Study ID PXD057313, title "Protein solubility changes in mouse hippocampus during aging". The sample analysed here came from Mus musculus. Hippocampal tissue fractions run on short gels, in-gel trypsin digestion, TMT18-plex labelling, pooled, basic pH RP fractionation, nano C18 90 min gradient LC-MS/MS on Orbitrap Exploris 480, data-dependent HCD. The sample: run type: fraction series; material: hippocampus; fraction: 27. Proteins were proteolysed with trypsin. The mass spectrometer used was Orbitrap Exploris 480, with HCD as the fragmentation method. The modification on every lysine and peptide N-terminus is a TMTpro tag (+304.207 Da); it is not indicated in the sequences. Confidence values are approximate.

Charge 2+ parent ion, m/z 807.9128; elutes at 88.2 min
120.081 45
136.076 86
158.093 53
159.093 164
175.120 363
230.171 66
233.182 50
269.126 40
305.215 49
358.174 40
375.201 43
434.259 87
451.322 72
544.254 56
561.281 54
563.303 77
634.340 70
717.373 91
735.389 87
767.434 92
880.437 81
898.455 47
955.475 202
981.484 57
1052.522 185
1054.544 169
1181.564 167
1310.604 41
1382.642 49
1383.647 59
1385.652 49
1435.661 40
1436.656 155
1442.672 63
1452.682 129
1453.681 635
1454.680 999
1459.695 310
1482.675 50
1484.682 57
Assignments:
ion	m/z
y1	175.120
y3	375.201
y4	561.281
y6	717.373
y7	880.437
y8	981.484
y9	1052.522
y10	1181.564
b1	434.259
b2	563.303
b3	634.340
b4	735.389
b5	898.455
b6	955.475
b7	1054.544
y1-17	158.093
y3-17	358.174
y4-17	544.254
Imm-Y	136.076
Imm-W	159.093
tag ion	305.215
Rank 1: EEATYGVWAER, probability 0.99
Mods: only the fixed ones
Molecular formula: C66[13C]7H108N16[15N]2O23
Monoisotopic mass: 1613.8010 Da
Matched intensity: 43%
Cleavages seen: 9 of 10
Species: Mus musculus
Measured neutral mass: 1613.811 Da